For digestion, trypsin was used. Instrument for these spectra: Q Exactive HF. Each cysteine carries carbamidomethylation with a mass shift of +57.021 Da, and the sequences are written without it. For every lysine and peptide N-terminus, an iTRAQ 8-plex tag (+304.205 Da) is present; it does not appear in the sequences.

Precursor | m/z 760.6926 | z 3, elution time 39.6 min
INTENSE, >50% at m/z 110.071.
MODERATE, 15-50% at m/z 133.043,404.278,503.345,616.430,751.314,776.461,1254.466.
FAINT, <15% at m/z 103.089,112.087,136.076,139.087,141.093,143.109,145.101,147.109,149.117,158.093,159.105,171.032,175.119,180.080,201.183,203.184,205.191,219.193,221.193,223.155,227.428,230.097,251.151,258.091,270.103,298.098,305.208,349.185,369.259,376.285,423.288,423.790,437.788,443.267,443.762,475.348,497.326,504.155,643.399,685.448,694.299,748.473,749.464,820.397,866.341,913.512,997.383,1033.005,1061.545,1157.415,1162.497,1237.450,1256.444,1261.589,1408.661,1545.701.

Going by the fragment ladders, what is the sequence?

The precursor ion (m/z 760.6926, charge 3+) has a neutral mass of 2279.056 Da.

The y ions, taken from the C-terminus, build up from water plus a proton (19.018):
y1 175.119: +156.101 = R
y3 349.185: +174.066 = perhaps S + S
y 694.299: +345.114 = an unassigned stretch
y 751.314: +57.015 = G
y 866.341: +115.027 = perhaps D
y 997.383: +131.042 = M
y 1157.415: +160.032 = C(+57.02)
y 1254.466: +97.051 = P
Step from the last y ion to MH+: 1025.60 = an unassigned stretch

b series (read from the N-terminus; start 1.007, a proton):
b1 404.278: +403.271 = V with the terminal +304.21
b2 503.345: +99.067 = V
b3 616.430: +113.085 = L/I
b4 776.461: +160.031 = C(+57.02)
b5 913.512: +137.051 = H

b 913.512 plus y 1254.466 differs from the neutral mass plus two protons by 113.09 = L/I

Combined: VVLCHLPCM{115.027}G{345.114}{174.066}R. These steps give only the mass of each gap. I and L are not distinguished.

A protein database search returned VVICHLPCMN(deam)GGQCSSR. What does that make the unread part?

Gap 115.027 -> N(deam) (115.027)
Gap 345.114 -> GQC(cam) (345.111)
Gap 174.066 -> SS (174.064)
The whole peptide comes to 2279.059 Da, against 2279.056 measured.

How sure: very high, 99%
Ion assignments: 110.071 (immonium H), 112.087 (immonium R-NH3), 133.043 (immonium C(cam)), 158.093 (y1-NH3), 175.119 (y1), 223.155 (internal-HL-CO), 230.097 (internal-PC-CO), 251.151 (internal-HL), 258.091 (internal-PC), 270.103 (internal-CH-CO), 298.098 (internal-CH), 349.185 (y3), 376.285 (a1), 404.278 (b1), 475.348 (a2), 503.345 (b2), 504.155 (internal-PCMN(deam)), 616.430 (b3), 694.299 (y6), 748.473 (a4), 751.314 (y7), 776.461 (b4), 866.341 (y8), 913.512 (b5), 997.383 (y9), 1157.415 (y10), 1237.450 (y11-NH3), 1254.466 (y11)